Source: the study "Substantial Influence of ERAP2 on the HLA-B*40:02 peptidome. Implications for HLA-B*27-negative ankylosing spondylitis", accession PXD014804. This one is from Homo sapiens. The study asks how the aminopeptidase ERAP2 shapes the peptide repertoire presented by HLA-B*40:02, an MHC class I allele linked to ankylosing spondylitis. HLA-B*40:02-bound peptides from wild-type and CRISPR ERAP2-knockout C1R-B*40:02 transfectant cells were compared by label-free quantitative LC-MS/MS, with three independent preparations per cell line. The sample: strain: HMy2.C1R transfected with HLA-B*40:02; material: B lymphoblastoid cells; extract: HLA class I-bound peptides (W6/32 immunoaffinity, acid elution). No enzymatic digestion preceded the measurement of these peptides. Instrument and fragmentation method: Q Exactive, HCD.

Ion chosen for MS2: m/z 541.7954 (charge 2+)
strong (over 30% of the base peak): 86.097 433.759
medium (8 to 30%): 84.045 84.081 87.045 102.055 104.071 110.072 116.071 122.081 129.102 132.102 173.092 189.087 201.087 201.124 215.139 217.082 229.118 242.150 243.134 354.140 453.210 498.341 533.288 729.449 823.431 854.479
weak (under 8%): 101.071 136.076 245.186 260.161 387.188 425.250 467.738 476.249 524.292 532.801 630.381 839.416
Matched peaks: y1 (132.10) | y2 (260.16) | y5 (630.38) | y6 (729.45) | y7++ (433.76) | b2 (217.08) | b3 (354.14) | b4 (453.21) | b7 (823.43) | b8++ (476.25) | y2-H2O (242.15) | y2-NH3 (243.13) | b8-NH3++ (467.74) | a2 (189.09) | prec-NH3++ (533.29) | immonium E-H2O (84.05) | immonium K-NH3 (84.08) | immonium L/I (86.10) | immonium Q (101.07) | immonium E (102.06) | immonium H (110.07)
Interpretation: SEHVKLEQL
Match probability: 99%
Lower-ranked matches: none found
Modifications: none
Molecular formula: C47H79N13O16
Monoisotopic mass: 1081.5768 Da
Precursor mass error: -0.5 ppm
Bond coverage: 5 of 8
Source protein: Rho GTPase-activating protein 1 (ARHGAP1, Q07960)
Protein positions: 196-204
Measured neutral mass: 1081.576 Da
Residues whose order the peaks leave open: S1-E2, K5-E7